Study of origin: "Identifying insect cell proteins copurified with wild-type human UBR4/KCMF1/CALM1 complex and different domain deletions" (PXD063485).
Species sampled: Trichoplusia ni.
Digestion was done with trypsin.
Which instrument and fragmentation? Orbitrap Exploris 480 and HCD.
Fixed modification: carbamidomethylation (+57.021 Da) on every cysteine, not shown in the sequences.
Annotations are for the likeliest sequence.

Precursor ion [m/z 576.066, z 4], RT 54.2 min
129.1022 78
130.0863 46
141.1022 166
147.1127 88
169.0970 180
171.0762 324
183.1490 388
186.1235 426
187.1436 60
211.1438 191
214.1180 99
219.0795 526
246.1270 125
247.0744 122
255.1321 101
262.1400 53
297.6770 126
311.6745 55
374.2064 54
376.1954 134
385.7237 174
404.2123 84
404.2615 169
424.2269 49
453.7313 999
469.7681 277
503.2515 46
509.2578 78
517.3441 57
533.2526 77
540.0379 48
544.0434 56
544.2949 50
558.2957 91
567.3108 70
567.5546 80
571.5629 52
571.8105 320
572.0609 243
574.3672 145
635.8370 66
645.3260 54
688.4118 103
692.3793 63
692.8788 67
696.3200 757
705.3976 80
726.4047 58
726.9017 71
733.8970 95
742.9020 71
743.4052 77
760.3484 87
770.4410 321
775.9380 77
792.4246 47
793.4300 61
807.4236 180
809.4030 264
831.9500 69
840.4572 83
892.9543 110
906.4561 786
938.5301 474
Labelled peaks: 147.1127 (y1 +K); 404.2615 (y3 +TR); 517.3441 (y4 +I); 574.3672 (y5 +G); 688.4118 (y6 +N); 726.4047 (y12^2+); 775.9380 (y13^2+ +V); 840.4572 (y14^2+ +E); 509.2578 (b4); 255.1321 (b4^2+); 311.6745 (b5^2+ +I); 376.1954 (b6^2+ +E); 635.8370 (b10^2+); 424.2269 (b10^3+); 692.3793 (b11^2+ +I); 742.9020 (b12^2+ +T); 807.4236 (b13^2+ +E); 892.9543 (b15^2+ +NG); 129.1022 (y1-H2O); 130.0863 (y1-NH3); 831.9500 (y14-NH3^2+); 246.1270 (b4-H2O^2+); 733.8970 (b12-H2O^2+); 571.5629 (precursor-H2O^4+); 571.8105 (precursor-NH3^4+); 572.0609 (precursor-NH3^4+ iso1); 692.8788 (b11^2+ iso1); 726.9017 (y12^2+ iso1); 743.4052 (b12^2+ iso1)
Suggested sequence: HRSQIEVTRYITENGITRK
Confidence: 0.99
Mods: none; Theoretical neutral mass: 2300.2349 Da; Share of listed intensity explained: 28%; Bonds covered: 12 of 18; Protein: Titin isoform X1 (LOC113495447, A0A7E5VNR1); Taxon: Trichoplusia ni; Residues the ladder does not order: H1-Q4, T8-Y10, T17-R18